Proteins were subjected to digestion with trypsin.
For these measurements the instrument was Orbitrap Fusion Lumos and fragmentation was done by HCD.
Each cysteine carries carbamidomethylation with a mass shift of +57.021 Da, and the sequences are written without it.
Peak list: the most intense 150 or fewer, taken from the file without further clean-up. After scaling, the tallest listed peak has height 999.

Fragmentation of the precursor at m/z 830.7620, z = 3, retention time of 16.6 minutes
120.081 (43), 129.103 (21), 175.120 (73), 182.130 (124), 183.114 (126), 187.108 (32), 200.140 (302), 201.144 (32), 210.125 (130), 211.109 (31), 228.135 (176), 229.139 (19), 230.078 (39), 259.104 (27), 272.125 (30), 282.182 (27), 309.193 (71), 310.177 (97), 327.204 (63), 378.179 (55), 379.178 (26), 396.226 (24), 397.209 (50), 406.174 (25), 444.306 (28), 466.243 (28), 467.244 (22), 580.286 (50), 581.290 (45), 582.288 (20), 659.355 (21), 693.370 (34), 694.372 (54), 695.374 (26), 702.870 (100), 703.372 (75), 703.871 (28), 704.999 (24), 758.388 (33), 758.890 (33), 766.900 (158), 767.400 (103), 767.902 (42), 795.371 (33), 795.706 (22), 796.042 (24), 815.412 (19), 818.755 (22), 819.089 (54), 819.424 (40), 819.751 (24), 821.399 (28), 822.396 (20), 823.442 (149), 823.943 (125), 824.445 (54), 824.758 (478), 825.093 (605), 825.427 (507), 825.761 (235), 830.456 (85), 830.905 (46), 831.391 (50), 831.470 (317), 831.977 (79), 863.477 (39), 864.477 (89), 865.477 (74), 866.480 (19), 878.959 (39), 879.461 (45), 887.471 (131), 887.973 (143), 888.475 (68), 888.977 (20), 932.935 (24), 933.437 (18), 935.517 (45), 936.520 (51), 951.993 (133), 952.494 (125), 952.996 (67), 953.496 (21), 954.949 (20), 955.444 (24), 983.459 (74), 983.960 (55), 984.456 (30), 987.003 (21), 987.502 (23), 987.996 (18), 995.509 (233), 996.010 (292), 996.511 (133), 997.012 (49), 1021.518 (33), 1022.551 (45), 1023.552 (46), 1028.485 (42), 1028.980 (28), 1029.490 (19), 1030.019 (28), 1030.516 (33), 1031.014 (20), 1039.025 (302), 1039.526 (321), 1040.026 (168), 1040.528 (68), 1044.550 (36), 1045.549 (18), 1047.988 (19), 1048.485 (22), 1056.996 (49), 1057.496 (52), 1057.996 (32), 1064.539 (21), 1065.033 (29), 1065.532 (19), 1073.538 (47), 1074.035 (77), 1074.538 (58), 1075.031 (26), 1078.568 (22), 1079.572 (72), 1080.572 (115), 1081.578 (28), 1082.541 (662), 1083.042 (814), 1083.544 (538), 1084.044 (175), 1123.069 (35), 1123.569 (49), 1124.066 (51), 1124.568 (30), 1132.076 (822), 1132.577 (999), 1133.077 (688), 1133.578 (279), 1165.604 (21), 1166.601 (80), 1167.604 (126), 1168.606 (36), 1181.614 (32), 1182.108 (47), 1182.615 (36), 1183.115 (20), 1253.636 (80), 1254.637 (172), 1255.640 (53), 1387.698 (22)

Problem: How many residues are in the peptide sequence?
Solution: The peptide has 21 residues.

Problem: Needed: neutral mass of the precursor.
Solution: Using (m/z − 1.00728) × 3, the mass is 2489.264 Da.

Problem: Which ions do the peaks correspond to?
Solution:
175.120,y1 +R
444.306,y3 +LR
659.355,y10++
702.870,y11++ +S
766.900,y12++ +Q
823.442,y13++ +L
887.471,y14++ +Q
951.993,y15++ +E
995.509,y16++ +S
1039.025,y17++ +S
1082.541,y18++ +S
1132.076,y19++ +V
1181.614,y20++ +V
228.135,b2 +QV
327.204,b3 +V
1387.698,y11-NH3
758.388,y12-NH3++
878.959,y14-NH3++
987.003,y16-NH3++
1030.019,y17-H2O++
1073.538,y18-H2O++
1074.035,y18-NH3++
1123.069,y19-H2O++
210.125,b2-H2O
211.109,b2-NH3
309.193,b3-H2O
310.177,b3-NH3
396.226,b4-H2O
397.209,b4-NH3
200.140,a2
824.758,prec-H2O+++
187.108,internal VS
201.144,a2 13C
229.139,b2 13C
703.372,y11++ 13C
703.871,y11++ 13C2
758.890,y12-NH3++ 13C
767.400,y12++ 13C
767.902,y12++ 13C2
823.943,y13++ 13C
824.445,y13++ 13C2
825.093,prec-H2O+++ 13C
825.427,prec-H2O+++ 13C2
825.761,prec-H2O+++ 13C3
879.461,y14-NH3++ 13C
887.973,y14++ 13C
888.475,y14++ 13C2
888.977,y14++ 13C3
952.494,y15++ 13C
952.996,y15++ 13C2
953.496,y15++ 13C3
987.502,y16-NH3++ 13C
987.996,y16-NH3++ 13C2
996.010,y16++ 13C
996.511,y16++ 13C2
997.012,y16++ 13C3
1030.516,y17-H2O++ 13C
1031.014,y17-H2O++ 13C2
1039.526,y17++ 13C
1040.026,y17++ 13C2
1040.528,y17++ 13C3
1074.538,y18-NH3++ 13C
1075.031,y18-NH3++ 13C2
1083.042,y18++ 13C
1083.544,y18++ 13C2
1084.044,y18++ 13C3
1123.569,y19-H2O++ 13C
1124.066,y19-H2O++ 13C2
1124.568,y19-H2O++ 13C3
1132.577,y19++ 13C
1133.077,y19++ 13C2
1133.578,y19++ 13C3
1182.108,y20++ 13C
1182.615,y20++ 13C2
1183.115,y20++ 13C3

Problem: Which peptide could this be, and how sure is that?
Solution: QVVSSSEQLQSCQTEIIELRR, probability 99%

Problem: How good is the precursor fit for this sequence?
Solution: The error is +3.9 ppm relative to the theoretical m/z of 830.7587.